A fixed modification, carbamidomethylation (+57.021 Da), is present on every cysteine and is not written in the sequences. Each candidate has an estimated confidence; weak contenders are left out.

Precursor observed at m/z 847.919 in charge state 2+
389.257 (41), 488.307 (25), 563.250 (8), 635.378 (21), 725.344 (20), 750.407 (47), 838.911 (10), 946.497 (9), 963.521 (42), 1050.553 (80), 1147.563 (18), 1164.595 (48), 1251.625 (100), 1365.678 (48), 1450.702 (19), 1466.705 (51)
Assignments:
488.307  y4
635.378  y5
750.407  y6
963.521  y8
1050.553  y9
1164.595  y10
1251.625  y11
1365.678  y12
1466.705  y13
946.497  y8-NH3
1147.563  y10-NH3
725.344  y13-NH3(2+)
838.911  p-H2O(2+)
Proposed sequence: VETNSNSNVDFVIEK 0.99
Mods: none
Elemental formula: C72H115N19O28
Intensity explained: 88%
Stretches of unproven order: V1-E2, N8-V9, V12-K15

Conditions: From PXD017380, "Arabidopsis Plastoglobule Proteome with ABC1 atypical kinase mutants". The sample was prepared from Arabidopsis thaliana. The sample: strain: Col-0; time: 2.5 weeks growth; medium: soil, 16 hour photoperiod. Protease used: trypsin. MS used: Q Exactive.